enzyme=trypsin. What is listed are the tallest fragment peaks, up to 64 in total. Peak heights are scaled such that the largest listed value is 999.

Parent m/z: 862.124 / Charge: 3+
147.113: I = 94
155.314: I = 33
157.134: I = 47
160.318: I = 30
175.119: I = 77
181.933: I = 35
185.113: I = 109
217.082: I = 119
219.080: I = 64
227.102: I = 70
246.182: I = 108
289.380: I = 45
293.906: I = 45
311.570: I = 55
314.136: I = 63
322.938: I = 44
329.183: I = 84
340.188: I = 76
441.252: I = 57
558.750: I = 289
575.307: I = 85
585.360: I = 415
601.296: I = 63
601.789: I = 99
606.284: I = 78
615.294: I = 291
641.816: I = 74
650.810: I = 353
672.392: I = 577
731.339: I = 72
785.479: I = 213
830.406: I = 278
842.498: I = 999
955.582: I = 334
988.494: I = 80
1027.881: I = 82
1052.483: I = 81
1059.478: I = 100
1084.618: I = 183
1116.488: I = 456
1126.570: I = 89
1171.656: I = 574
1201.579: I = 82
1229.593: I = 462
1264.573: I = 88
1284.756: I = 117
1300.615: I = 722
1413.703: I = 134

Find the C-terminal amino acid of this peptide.
Lysine (K)

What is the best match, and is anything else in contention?
1. RVGDSESVGGDGLAISELGISPEIVK [very strong]

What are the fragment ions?
842.498: y8+, 1300.615: b14+, 672.392: y6+, 1171.656: y11+, 1229.593: b13+, 1116.488: b12+, 585.360: y5+, 650.810: b14++, 955.582: y9+, 615.294: b13++, 558.750: b12++, 830.406: b8+, 785.479: y7+, 1084.618: y10+, 1413.703: b15+, 217.082: int. SE, 1284.756: y12+, 246.182: y2+, 1059.478: b11+, 147.113: y1+, 1201.579: a13+, 606.284: b13-H2O++, 340.188: int. PEI, 731.339: b7+, 227.102: int. PE, 314.136: b6-NH3++

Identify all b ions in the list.
b7, b8, b11, b12, b13, b14 and b15.

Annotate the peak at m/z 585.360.
For m/z 585.360, the assignment is y5+: the last 5 residues (PEIVK), charge 1+.

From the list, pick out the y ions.
y1, y2, y5, y6, y7, y8, y9, y10, y11 and y12.

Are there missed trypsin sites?
1 left uncut: after R1.